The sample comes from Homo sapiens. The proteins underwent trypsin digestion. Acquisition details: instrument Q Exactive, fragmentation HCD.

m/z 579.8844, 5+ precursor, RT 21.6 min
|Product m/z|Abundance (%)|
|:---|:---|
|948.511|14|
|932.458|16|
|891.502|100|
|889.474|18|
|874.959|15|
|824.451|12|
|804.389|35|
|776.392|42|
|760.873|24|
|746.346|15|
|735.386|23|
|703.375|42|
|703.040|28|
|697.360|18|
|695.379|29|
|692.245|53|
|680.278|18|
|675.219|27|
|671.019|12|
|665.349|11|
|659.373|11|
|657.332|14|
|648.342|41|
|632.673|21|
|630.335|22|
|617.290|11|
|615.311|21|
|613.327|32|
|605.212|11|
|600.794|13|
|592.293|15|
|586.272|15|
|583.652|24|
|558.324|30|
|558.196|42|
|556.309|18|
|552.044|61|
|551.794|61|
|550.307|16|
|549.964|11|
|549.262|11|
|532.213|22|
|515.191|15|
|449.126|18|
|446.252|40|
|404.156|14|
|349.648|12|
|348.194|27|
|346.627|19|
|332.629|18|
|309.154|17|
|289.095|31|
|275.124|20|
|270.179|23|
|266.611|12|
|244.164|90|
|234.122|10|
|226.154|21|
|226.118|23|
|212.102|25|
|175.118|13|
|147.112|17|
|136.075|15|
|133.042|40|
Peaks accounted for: 147.11 is y1 +K, 244.16 is y2 +P, 558.32 is y6, 695.38 is y7 +H, 348.19 is y7(2+), 891.50 is y9 +PV, 446.25 is y9(2+), 703.38 is y13(2+), 824.45 is y15(2+) +GK(cam), 549.96 is y15(3+), 874.96 is y16(2+) +T, 583.65 is y16(3+), 948.51 is y17(2+) +F, 632.67 is y17(3+), 703.04 is y19(3+) +PN, 735.39 is y20(3+) +P, 404.16 is b3 +DKC(cam), 532.21 is b4 +Q, 266.61 is b4(2+), 692.25 is b5 +C(cam), 346.63 is b5(2+), 226.15 is y2-H2O, 226.12 is b2-H2O, 515.19 is b4-NH3, 675.22 is b5-NH3, 212.10 is internal-PN, 289.10 is internal-C(cam)Q, 309.15 is internal-PPN, 449.13 is internal-C(cam)QC(cam), 133.04 is imm(C(cam))
Peptide call: DKC(cam)QC(cam)PPNFTGK(cam)LC(cam)QIPVHGASVPK
P(correct): 0.70
Could also be: none in contention
Precursor neutral mass: 2894.386 Da